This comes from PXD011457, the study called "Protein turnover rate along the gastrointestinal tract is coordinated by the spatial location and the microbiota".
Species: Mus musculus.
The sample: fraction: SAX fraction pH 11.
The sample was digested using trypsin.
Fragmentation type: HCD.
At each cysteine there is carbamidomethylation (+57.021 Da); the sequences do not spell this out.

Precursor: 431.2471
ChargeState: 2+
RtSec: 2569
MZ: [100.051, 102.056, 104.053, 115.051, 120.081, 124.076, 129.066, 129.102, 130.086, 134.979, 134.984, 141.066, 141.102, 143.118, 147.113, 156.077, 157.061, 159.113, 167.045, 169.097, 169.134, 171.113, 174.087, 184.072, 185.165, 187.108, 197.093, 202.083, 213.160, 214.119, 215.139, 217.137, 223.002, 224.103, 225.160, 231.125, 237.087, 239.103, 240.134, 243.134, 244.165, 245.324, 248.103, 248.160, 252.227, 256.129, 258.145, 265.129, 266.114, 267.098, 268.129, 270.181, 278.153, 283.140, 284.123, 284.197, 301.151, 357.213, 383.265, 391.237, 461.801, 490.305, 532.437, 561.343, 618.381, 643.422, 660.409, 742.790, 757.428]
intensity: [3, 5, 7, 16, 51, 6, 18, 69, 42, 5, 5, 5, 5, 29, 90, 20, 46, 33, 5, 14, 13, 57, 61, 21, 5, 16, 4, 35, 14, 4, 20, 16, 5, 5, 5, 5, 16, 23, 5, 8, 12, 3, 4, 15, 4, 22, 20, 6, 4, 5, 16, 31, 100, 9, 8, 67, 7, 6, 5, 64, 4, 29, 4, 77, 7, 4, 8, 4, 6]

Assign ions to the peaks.
147.11 = y1, 278.15 = y2, 391.24 = y3, 490.31 = y4, 561.34 = y5, 660.41 = y6, 202.08 = b2, 301.15 = b3, 129.10 = y1-H2O, 130.09 = y1-NH3, 184.07 = b2-H2O, 283.14 = b3-H2O, 284.12 = b3-NH3, 174.09 = a2, 143.12 = internal-VA-CO, 159.11 = internal-SV-CO, 169.10 = internal-SV-H2O, 171.11 = internal-VA, 185.17 = internal-VL-CO, 187.11 = internal-SV, 213.16 = internal-VL, 240.13 = internal-SVA-H2O, 258.15 = internal-SVA, 270.18 = internal-VAV, 284.20 = internal-AVL, 357.21 = internal-SVAV, 383.27 = internal-VAVL, 104.05 = Imm-M

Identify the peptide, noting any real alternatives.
{"NSVAVLMK": "99%"}

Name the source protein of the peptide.
Unconventional myosin-Ia (Myo1a, O88329), residues 569 to 576.

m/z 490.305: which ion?
The peak at m/z 490.305 belongs to y4, i.e. the last 4 residues (VLMK), charge 1+.